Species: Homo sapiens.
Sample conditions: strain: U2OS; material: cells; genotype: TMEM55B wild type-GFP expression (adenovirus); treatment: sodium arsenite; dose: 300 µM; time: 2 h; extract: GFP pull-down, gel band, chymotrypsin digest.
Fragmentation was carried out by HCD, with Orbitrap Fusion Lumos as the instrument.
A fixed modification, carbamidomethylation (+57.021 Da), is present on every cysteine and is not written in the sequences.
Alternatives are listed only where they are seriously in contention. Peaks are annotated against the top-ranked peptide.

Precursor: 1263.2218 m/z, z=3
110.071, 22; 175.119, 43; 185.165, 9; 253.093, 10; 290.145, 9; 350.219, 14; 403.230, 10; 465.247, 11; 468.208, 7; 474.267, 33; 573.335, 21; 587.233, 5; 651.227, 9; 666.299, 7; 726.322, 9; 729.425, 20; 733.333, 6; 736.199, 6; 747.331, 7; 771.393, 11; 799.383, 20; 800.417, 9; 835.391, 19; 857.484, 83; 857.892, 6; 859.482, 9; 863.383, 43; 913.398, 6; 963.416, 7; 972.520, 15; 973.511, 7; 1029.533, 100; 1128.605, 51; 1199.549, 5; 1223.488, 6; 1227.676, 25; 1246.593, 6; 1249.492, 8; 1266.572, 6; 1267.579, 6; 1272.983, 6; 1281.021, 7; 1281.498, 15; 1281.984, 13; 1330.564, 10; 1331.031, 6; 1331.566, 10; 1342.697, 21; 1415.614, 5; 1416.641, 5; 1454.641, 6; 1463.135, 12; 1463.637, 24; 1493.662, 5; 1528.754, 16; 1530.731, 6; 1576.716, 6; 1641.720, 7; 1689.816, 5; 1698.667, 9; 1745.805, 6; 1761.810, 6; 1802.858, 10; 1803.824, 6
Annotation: immonium H (110.071), y1 (175.119), a2 (185.165), int. HD (253.093), y2 (290.145), b3 (350.219), y3 (403.230), b4 (465.247), int. PPSGE (468.208), y4 (474.267), y5 (573.335), b6 (726.322), y7 (729.425), b13++ (747.331), b7-CH4SO (799.383), a7 (835.391), y9 (857.484), b7 (863.383), b16++ (913.398), y10 (972.520), y11 (1029.533), y12 (1128.605), b22++ (1223.488), y13 (1227.676), b23++ (1281.021), b12 (1330.564), b12 isotope (1331.566), y14 (1342.697), y29-NH3++ (1454.641), y29++ (1463.135), y29++ isotope (1463.637), b13 (1493.662), y16 (1528.754), b14-CH4SO (1576.716), y18 (1745.805), y19 (1802.858)
Leading candidate: LVHDM(ox)NHPPSGEYFGQCGGCGEDVVGDGAGVVALDR
Certainty: 0.99
Not ruled out: none in contention
Calculated monoisotopic mass: 3786.6461 Da; Mass error: -0.7 ppm; Intensity explained: 78%; Backbone bonds with an ion: 22 of 35; Measured neutral mass: 3786.644 Da